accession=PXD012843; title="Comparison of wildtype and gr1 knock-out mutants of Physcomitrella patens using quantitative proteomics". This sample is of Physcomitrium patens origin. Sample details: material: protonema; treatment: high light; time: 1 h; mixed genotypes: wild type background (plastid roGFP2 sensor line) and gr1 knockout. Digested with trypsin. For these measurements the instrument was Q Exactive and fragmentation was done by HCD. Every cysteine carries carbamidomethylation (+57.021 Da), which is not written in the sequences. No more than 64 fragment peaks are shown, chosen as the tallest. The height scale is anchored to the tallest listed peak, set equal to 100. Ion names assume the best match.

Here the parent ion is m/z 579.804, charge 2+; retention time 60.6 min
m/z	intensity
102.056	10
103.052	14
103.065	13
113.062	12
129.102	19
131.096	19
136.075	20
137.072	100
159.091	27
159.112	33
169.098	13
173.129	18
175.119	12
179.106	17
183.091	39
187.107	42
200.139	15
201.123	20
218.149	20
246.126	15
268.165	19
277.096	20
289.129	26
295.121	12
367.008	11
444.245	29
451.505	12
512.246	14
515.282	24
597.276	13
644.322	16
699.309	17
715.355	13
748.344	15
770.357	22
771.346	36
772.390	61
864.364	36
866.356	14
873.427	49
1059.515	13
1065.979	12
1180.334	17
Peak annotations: Imm-E 102.06, y1-H2O+ 129.10, a2+ 159.11, b2-H2O+ 169.10, b2+ 187.11, y2-H2O+ 200.14, y2-NH3+ 201.12, y2+ 218.15, b3-H2O+ 268.17, b5+ 444.25, b6+ 515.28, b7+ 644.32, b8+ 715.36, y8+ 772.39, y9+ 873.43, y11+ 1059.52
Proposed sequence: VSVTGAEAPEAK (firm, 99%)
Modifications: none
Molecular formula: C49H83N13O19
Matched intensity: 40%
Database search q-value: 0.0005
Organism: Physcomitrium patens
Precursor neutral mass: 1157.593 Da
Residues the ladder does not order: P9-E10, A11-K12